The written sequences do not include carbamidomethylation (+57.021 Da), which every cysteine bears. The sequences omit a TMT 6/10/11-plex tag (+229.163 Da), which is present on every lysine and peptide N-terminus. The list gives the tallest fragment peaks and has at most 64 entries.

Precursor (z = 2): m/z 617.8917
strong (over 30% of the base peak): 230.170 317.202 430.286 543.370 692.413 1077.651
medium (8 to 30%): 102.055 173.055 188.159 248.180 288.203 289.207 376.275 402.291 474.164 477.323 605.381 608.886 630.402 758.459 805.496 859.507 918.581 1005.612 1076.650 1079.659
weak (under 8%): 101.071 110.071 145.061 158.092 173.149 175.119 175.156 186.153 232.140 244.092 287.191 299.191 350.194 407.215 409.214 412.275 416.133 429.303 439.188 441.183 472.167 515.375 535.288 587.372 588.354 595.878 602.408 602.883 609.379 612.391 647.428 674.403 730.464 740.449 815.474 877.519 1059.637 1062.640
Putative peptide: SILSQTK
Match probability: 99%
Error: -0.8 ppm
Matched intensity: 65%
Cleavages seen: 6 of 6
Organism: Mus musculus
Precursor neutral mass: 1233.769 Da
Ions assigned: 376.275 = y1+ | 477.323 = y2+ | 605.381 = y3+ | 692.413 = y4+ | 805.496 = y5+ | 918.581 = y6+ | 317.202 = b1+ | 430.286 = b2+ | 543.370 = b3+ | 630.402 = b4+ | 758.459 = b5+ | 859.507 = b6+ | 587.372 = y3-H2O+ | 588.354 = y3-NH3+ | 674.403 = y4-H2O+ | 412.275 = b2-H2O+ | 612.391 = b4-H2O+ | 740.449 = b5-H2O+ | 289.207 = a1+ | 402.291 = a2+ | 515.375 = a3+ | 602.408 = a4+ | 730.464 = a5+ | 608.886 = prec-H2O++ | 609.379 = prec-NH3++ | 101.071 = immonium Q | 230.170 = tag ion

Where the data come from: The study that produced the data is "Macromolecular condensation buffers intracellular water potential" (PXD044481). Sample origin: Mus musculus. Recorded for this sample: material: primary lung fibroblasts; tmt channels: control, hypoosmotic, hyperosmotic, low temperature, high temperature (duplicates) mixed in one run. The proteins had been digested by trypsin. Acquisition details: instrument Q Exactive, fragmentation HCD.